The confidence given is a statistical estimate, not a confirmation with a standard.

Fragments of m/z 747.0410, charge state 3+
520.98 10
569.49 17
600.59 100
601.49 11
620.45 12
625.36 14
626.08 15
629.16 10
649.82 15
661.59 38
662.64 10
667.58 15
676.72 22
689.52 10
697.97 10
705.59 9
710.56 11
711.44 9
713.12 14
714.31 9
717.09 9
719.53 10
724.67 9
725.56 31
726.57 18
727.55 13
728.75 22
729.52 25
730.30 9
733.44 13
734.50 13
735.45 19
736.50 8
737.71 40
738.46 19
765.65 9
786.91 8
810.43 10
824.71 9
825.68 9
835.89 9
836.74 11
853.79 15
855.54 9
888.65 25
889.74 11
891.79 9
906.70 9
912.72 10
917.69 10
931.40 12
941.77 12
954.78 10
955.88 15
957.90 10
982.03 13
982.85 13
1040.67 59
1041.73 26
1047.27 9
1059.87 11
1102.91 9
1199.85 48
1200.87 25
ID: GKYETSFQVPDVYGVFQFK
Certainty: 90%
Could also be: none
Modifications: none
Calculated monoisotopic mass: 2238.0997 Da
Mass error: +0.6 ppm
Share of listed intensity explained: 38%
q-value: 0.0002
Assignments:
y10 2+ 600.59
b9 1040.67
y10 1199.85
y6 725.56
b9 13C 1041.73
y10 13C 1200.87
y7 888.65
b12 2+ 676.72
y6 13C 726.57
y4 569.49
y7 13C 889.74
b9 2+ 520.98
b18 2+ 1047.27

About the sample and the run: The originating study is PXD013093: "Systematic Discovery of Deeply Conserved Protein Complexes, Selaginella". Biological source: Selaginella moellendorffii. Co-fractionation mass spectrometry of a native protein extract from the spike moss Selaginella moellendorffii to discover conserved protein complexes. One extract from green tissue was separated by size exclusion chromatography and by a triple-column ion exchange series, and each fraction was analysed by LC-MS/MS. The sample: run type: fraction series; material: green tissue; extract: native protein extract, size exclusion chromatography; fraction: SEC fraction 04. The sample was digested using trypsin. Instrument used: Orbitrap Fusion Lumos. The fragment scans are low resolution (about ±0.5 m/z).